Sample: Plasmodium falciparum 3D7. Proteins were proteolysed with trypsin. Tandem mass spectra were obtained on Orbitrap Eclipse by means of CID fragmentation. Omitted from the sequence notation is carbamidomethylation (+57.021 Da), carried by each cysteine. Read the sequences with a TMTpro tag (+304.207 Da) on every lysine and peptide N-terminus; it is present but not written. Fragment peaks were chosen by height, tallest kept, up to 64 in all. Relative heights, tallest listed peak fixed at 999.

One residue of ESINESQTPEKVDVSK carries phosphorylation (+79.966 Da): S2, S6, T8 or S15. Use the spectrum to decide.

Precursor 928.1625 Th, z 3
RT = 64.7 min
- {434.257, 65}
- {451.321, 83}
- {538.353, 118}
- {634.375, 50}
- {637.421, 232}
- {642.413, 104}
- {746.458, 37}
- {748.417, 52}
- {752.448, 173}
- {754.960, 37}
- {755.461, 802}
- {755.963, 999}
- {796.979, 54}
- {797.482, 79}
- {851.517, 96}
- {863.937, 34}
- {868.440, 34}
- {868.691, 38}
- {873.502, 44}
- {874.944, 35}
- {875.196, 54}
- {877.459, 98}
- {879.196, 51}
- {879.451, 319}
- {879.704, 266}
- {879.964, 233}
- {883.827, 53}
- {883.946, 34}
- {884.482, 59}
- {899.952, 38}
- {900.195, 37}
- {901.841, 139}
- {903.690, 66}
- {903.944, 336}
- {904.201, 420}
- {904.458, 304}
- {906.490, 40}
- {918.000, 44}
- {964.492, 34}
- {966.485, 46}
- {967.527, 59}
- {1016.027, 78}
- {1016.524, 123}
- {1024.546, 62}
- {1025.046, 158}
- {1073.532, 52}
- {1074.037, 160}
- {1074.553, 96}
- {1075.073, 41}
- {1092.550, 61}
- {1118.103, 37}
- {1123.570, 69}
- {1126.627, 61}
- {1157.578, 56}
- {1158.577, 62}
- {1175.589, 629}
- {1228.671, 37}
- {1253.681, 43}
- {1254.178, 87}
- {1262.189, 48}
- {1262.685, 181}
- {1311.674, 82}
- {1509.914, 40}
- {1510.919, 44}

T8 bears the modification, and the peptide is ESINESQT[+79.9663]PEKVDVSK. b6 at 964.492 and b7 at 1092.550 will fit T8 but will not fit S6. Supporting ion data: b4 at 748.417, b5 at 877.459 and b7 at 1092.550. Fit: T8, not S2. With the modification on T8 there is a fit to y3 at 637.421, y4 at 752.448 and y8++ at 755.461; with it on S15 there is not.

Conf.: 0.99
What each peak is: b1 (434.257), y1 (451.321), y2 (538.353), b3 (634.375), y3 (637.421), y6++ (642.413), y8-H2O++ (746.458), b4 (748.417), y4 (752.448), y8++ (755.461), y8++ 13C (755.963), y9-H3PO4++ (796.979), y9-H3PO4++ 13C (797.482), y5 (851.517), internal PEKVD (873.502), b5 (877.459), b6 (964.492), b11++ (966.485), b12++ (1016.027), b12++ 13C (1016.524), b13-H3PO4++ (1024.546), b13++ (1073.532), b7 (1092.550), b15-H2O++ (1157.578), b8-H3PO4 (1175.589), y8 (1509.914), y8 13C (1510.919)